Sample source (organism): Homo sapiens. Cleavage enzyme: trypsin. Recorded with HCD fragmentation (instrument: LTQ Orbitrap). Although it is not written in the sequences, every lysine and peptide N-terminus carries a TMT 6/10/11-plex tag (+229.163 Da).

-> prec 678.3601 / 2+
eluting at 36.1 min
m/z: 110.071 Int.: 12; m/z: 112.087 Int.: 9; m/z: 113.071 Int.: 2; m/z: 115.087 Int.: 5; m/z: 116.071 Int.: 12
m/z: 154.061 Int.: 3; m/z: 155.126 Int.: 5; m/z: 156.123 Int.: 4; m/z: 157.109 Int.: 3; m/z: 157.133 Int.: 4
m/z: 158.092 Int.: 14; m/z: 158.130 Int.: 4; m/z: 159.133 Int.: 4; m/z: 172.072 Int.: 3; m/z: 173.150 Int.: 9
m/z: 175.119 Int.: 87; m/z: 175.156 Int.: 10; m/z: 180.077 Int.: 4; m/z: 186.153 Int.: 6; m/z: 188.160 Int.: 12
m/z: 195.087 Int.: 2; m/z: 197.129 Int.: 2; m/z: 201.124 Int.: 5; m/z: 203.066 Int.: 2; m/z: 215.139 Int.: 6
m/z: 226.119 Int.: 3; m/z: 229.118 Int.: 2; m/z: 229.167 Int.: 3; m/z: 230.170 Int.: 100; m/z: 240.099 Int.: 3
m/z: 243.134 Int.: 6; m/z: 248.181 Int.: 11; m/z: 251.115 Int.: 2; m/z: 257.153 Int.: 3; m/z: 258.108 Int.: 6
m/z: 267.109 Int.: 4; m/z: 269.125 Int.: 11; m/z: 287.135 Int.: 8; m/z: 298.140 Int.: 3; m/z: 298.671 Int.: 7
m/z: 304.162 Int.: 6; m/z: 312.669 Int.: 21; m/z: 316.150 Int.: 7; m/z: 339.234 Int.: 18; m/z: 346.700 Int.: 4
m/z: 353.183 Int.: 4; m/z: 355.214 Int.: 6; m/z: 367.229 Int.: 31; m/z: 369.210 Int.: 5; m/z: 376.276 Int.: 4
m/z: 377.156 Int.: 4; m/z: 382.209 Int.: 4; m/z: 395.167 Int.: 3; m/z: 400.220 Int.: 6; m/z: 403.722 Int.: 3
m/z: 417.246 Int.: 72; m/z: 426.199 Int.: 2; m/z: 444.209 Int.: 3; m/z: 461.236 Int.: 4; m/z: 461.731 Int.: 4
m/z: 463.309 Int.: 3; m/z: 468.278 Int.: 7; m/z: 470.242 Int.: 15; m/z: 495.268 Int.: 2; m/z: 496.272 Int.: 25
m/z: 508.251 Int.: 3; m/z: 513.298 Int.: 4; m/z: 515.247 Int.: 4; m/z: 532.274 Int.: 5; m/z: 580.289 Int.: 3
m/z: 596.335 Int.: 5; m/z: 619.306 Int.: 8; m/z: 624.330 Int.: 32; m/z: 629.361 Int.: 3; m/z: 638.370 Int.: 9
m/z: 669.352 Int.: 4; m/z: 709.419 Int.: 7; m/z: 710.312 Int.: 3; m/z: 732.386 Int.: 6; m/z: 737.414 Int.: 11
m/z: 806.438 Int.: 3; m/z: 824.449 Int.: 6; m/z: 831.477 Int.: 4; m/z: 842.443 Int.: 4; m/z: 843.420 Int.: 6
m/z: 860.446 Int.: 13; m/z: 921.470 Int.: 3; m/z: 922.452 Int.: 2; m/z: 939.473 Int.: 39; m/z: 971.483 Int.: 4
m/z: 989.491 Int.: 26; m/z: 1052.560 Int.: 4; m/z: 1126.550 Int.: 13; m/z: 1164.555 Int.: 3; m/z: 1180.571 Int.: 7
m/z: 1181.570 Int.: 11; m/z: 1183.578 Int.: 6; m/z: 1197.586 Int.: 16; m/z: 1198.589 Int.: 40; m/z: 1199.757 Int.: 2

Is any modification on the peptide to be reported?
No modification to report.

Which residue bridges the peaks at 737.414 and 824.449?
Subtraction gives 87.035, which matches the residue mass of serine (S) (87.032).

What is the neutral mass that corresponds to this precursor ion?
The m/z less the proton mass (1.00728), all multiplied by 2, is 1354.706 Da.

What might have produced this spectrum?
HEQISDLER
Est. probability: 0.99
Runners-up: none

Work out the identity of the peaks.
Imm-H at 110.071; Imm-R-NH3 at 112.087; y1-H2O at 157.109; y1-NH3 at 158.092; y1 at 175.119; int(IS) at 201.124; int(SD) at 203.066; int(LE-CO) at 215.139; int(DL) at 229.118; whole tag at 230.170; int(EQ-H2O) at 240.099; int(LE) at 243.134; int(EQ) at 258.108; y2-NH3 at 287.135; int(ISD-H2O) at 298.140; y2 at 304.162; int(ISD) at 316.150; a1 at 339.234; b1 at 367.229; b4++ at 369.210; y3-NH3 at 400.220; b5-H2O++ at 403.722; y3 at 417.246; int(QISD) at 444.209; b6-H2O++ at 461.236; b6-NH3++ at 461.731; a2 at 468.278; b6++ at 470.242; b2 at 496.272; y4-NH3 at 515.247; y4 at 532.274; a3 at 596.335; y5 at 619.306; b3 at 624.330; p-H2O++ at 669.352; a4 at 709.419; y6 at 732.386; b4 at 737.414; b5-H2O at 806.438; b5 at 824.449; y7-H2O at 842.443; y7-NH3 at 843.420; y7 at 860.446; b6-H2O at 921.470; b6-NH3 at 922.452; b6 at 939.473; y8-H2O at 971.483; y8 at 989.491; b7 at 1052.560

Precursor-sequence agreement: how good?
Theoretical m/z = 678.3595, thus error = +0.9 ppm.